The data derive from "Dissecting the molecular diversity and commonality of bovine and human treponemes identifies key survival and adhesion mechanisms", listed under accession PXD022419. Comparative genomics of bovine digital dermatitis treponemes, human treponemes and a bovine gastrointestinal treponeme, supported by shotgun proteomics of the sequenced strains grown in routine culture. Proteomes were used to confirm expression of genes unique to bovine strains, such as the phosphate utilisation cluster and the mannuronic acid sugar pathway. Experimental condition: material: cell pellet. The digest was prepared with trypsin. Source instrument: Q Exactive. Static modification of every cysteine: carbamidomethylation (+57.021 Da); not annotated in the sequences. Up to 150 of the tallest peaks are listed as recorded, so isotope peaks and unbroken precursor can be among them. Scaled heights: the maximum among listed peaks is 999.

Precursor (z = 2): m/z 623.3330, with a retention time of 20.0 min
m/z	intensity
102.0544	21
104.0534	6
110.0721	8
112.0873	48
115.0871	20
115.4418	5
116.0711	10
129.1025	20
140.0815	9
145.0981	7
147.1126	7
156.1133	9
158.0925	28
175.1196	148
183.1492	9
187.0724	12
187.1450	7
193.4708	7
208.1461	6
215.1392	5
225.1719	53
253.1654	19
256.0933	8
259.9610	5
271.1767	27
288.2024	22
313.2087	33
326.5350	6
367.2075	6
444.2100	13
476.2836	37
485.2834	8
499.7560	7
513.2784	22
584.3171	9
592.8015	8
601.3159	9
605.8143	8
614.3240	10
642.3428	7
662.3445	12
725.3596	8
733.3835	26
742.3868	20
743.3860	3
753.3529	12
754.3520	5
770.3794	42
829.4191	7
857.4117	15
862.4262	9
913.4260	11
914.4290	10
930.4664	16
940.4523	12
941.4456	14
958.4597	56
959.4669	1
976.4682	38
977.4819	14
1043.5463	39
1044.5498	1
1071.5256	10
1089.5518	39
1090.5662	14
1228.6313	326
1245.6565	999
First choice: RLNEAGESTIR
Confidence in the match: secure
Calculated monoisotopic mass: 1244.6473 Da; Precursor mass error: +3.3 ppm; Cleavages seen: 9 of 10; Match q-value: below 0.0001; Stretches of unproven order: G6-E7
Matched peaks: 1245.6565: precursor, 175.1196: y1, 958.4597: b9, 112.0873: immonium R-NH3, 770.3794: b7, 1089.5518: y10, 976.4682: y9, 476.2836: y4, 158.0925: y1-NH3, 271.1767: y2-NH3, 733.3835: y7, 513.2784: b4, 288.2024: y2, 102.0544: immonium E, 742.3868: a7, 253.1654: b2-NH3, 930.4664: a9, 857.4117: b8, 662.3445: y6, 753.3529: b7-NH3, 940.4523: b9-H2O, 614.3240: precursor-H2O++, 584.3171: b5, 862.4262: y8, 485.2834: a4, 829.4191: a8, 367.2075: b3-NH3, 754.3520: b7-NH3 isotope, 743.3860: a7 isotope, 959.4669: b9 isotope